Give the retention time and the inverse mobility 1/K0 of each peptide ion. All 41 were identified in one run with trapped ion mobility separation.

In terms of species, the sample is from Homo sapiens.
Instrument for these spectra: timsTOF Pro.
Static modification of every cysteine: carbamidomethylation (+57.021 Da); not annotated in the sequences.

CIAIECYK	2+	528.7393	37.8	0.870
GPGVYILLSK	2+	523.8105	61.7	0.867
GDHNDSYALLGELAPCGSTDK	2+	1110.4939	64.2	1.215
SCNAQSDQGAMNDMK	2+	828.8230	24.6	1.035
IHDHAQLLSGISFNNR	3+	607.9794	48.5	0.847
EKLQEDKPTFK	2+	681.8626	22.3	0.943
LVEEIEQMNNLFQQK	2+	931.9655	77.8	1.132
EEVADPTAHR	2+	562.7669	17.8	0.891
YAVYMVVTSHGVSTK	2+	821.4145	50.3	1.117
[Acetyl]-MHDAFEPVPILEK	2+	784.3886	77.5	1.040
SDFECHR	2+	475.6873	2.0	0.793
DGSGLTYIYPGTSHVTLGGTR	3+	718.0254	63.1	0.880
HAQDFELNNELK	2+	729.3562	109.3	1.012
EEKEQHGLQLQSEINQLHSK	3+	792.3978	40.5	1.017
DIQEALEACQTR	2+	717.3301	46.8	0.980
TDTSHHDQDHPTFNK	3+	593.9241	13.7	0.833
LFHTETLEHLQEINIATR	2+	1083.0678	63.4	1.268
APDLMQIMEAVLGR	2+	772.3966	110.3	1.020
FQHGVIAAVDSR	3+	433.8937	33.9	0.761
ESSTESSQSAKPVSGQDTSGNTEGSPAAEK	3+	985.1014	23.4	1.000
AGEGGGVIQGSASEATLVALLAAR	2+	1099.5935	91.8	1.222
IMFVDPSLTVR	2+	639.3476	72.2	0.984
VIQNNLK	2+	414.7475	16.8	0.782
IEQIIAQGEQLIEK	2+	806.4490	69.1	1.063
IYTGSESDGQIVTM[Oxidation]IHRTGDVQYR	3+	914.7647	47.9	1.007
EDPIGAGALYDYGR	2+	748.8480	60.0	0.998
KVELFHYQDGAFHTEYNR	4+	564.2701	47.2	0.899
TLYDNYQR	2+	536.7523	29.8	0.888
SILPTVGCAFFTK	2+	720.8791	79.5	1.010
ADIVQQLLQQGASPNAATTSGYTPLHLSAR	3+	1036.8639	85.4	1.036
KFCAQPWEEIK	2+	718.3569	47.6	1.010
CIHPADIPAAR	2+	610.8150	30.4	0.927
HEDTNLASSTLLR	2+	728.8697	41.4	0.996
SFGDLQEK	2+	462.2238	30.3	0.812
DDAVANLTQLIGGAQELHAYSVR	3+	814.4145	90.0	1.051
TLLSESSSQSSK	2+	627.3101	24.1	0.920
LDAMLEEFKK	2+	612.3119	47.8	0.949
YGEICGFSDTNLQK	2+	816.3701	51.9	1.044
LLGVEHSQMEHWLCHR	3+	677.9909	51.4	0.937
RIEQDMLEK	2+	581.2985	27.3	0.912
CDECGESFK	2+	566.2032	20.3	0.879